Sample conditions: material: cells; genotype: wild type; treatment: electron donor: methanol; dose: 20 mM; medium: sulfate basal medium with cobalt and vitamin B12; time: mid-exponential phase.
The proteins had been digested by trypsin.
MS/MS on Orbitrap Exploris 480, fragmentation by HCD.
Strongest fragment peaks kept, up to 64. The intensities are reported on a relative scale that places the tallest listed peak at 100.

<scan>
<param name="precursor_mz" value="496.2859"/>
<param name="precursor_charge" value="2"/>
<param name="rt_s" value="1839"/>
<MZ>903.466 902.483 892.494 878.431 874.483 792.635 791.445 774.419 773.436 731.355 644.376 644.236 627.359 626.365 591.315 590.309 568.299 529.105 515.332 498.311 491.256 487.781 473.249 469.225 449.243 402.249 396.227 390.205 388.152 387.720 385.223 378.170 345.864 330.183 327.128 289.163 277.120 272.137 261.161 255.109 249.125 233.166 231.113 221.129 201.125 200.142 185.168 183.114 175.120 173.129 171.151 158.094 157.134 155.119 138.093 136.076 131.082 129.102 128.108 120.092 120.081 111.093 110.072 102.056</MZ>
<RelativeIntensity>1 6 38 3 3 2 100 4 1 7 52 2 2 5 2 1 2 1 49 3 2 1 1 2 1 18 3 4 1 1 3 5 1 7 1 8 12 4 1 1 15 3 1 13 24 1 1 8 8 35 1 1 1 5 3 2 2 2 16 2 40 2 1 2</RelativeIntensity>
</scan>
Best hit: VTFELLNR
Probability: 0.99
Mods: none
Calculated monoisotopic mass: 990.5498 Da
Precursor mass error: +7.5 ppm
Intensity explained: 85%
Bonds covered: 7 of 7
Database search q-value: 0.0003
Precursor neutral mass: 990.557 Da
Stretches of unproven order: none
Peak assignments: 791.445 = y6; 644.376 = y5; 515.332 = y4; 120.081 = Imm-F; 892.494 = y7; 173.129 = a2; 201.125 = b2; 402.249 = y3; 249.125 = internal TF; 221.129 = internal TF-CO; 277.120 = internal FE; 289.163 = y2; 183.114 = b2-H2O; 175.120 = y1; 330.183 = b3-H2O; 626.365 = y5-H2O; 378.170 = internal TFE; 272.137 = y2-NH3; 390.205 = internal FEL; 774.419 = y6-NH3; 396.227 = y6 2+; 874.483 = y7-H2O; 498.311 = y4-NH3; 385.223 = y3-NH3; 491.256 = internal TFEL; 102.056 = Imm-E; 231.113 = internal TF-H2O; 773.436 = y6-H2O; 158.094 = y1-NH3